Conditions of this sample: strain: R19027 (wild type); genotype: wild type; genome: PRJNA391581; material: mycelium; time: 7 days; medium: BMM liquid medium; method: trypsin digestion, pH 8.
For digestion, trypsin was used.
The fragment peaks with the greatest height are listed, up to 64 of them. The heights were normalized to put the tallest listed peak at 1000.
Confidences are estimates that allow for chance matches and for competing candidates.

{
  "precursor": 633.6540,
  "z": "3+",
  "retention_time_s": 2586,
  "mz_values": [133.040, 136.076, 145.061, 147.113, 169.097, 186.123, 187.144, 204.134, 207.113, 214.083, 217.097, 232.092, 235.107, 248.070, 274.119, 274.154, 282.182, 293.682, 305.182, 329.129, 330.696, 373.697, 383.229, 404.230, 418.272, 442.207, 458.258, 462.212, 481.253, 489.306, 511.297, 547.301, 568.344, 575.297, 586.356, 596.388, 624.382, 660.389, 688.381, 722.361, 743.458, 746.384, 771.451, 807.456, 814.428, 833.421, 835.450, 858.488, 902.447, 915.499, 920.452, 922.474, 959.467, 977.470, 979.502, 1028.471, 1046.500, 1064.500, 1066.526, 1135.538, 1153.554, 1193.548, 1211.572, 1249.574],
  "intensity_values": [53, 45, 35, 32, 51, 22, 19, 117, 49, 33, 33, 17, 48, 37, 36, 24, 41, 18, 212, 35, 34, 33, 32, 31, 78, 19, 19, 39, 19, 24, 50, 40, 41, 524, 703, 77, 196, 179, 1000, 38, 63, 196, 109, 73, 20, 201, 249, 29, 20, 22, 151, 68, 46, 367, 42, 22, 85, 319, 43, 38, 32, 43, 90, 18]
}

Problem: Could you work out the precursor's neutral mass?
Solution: Subtract 1.00728 from the m/z and multiply the result by 3: 1897.940 Da.

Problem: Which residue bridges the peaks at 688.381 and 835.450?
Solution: gap=147.069; residue=phenylalanine (F); residue mass=147.068

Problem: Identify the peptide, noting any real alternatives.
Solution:
1. M[+15.9949]RGTLIFSGSSC[+57.0215]PALTGK (very strong, 99%)

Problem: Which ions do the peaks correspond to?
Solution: internal SG = 145.061 | y1 = 147.113 | internal PA = 169.097 | y2-H2O = 186.123 | y2 = 204.134 | internal FS-CO = 207.113 | internal SGS-H2O = 214.083 | internal FS-H2O = 217.097 | internal SGS = 232.092 | internal FS = 235.107 | internal SC[+57.0215] = 248.070 | internal PAL = 282.182 | y6++ = 293.682 | y3 = 305.182 | internal C[+57.0215]PA = 329.129 | y7++ = 373.697 | internal PALT = 383.229 | b4 = 462.212 | b9-H2O++ = 481.253 | y5 = 489.306 | b5-CH4SO = 511.297 | a5 = 547.301 | y6-H2O = 568.344 | b5 = 575.297 | y6 = 586.356 | b6-CH4SO = 624.382 | a6 = 660.389 | b6 = 688.381 | y7 = 746.384 | b7-CH4SO = 771.451 | a7 = 807.456 | y8 = 833.421 | b7 = 835.450 | b8-CH4SO = 858.488 | y9-H2O = 902.447 | b9-CH4SO = 915.499 | y9 = 920.452 | b8 = 922.474 | y10-H2O = 959.467 | y10 = 977.470 | b9 = 979.502 | y11-H2O = 1046.500 | y11 = 1064.500 | b10 = 1066.526 | b11 = 1153.554 | y12-H2O = 1193.548 | y12 = 1211.572

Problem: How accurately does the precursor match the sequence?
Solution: +0.6 ppm, based on a calculated m/z of 633.6536.